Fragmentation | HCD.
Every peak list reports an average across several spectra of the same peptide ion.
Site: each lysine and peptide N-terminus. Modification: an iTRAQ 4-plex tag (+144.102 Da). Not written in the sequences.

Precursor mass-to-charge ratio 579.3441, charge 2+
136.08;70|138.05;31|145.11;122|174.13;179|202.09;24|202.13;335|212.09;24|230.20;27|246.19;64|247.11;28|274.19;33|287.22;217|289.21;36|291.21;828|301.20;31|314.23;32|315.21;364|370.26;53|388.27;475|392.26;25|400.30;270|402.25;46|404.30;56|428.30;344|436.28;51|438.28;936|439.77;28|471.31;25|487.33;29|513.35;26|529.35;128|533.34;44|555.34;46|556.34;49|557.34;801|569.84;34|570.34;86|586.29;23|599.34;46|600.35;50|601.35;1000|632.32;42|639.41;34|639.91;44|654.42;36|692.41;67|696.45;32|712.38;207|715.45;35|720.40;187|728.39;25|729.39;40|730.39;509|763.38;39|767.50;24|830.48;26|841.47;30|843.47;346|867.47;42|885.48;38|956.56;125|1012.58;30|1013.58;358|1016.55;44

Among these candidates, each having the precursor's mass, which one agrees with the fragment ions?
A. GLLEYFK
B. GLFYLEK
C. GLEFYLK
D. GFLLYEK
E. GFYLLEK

Option A.

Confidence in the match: 99%
Labelled peaks: 291.21 is y1, 438.28 is y2, 601.35 is y3, 730.39 is y4, 843.47 is y5, 956.56 is y6, 202.13 is b1, 315.21 is b2, 428.30 is b3, 557.34 is b4, 720.40 is b5, 867.47 is b6, 274.19 is y1-NH3, 712.38 is y4-H2O, 287.22 is a2, 400.30 is a3, 529.35 is a4, 692.41 is a5, 570.34 is p-H2O^2, 136.08 is immonium Y, 145.11 is intact tag